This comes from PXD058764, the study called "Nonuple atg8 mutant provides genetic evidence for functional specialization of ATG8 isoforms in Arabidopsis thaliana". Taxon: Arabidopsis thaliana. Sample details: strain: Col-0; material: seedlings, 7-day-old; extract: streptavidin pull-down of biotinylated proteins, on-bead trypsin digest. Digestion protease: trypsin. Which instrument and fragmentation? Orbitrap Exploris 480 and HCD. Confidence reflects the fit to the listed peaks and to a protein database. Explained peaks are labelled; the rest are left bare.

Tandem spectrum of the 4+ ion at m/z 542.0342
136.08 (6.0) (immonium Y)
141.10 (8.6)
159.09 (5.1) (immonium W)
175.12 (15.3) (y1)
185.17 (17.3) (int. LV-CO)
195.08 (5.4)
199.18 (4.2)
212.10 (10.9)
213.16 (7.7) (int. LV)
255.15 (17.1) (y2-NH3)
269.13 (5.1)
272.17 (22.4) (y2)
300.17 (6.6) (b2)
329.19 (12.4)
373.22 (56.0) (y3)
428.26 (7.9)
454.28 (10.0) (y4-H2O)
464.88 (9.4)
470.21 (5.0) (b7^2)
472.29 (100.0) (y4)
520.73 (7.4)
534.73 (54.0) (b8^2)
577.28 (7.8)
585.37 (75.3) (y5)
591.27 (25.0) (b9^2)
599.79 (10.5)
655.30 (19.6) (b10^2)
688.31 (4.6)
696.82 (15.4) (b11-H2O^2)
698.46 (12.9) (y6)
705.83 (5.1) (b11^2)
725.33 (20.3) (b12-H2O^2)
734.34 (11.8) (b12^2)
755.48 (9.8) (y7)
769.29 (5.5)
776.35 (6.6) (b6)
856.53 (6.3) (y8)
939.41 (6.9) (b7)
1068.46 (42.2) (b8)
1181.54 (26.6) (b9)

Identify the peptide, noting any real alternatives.
LWHSHDYEIQTGLLVTPR
Assignment confidence: very strong, 99%

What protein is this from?
Oil body-associated protein 2A (OBAP2A, Q941A4), residues 117 to 134; it is shared, with other genes numbering 1.

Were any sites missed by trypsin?
None.

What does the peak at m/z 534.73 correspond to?
You are looking at b8^2 at m/z 534.73, which corresponds to the first 8 residues (LWHSHDYE), charge 2+.

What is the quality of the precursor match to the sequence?
That is an error of +0.5 ppm, since the calculated m/z is 542.0339.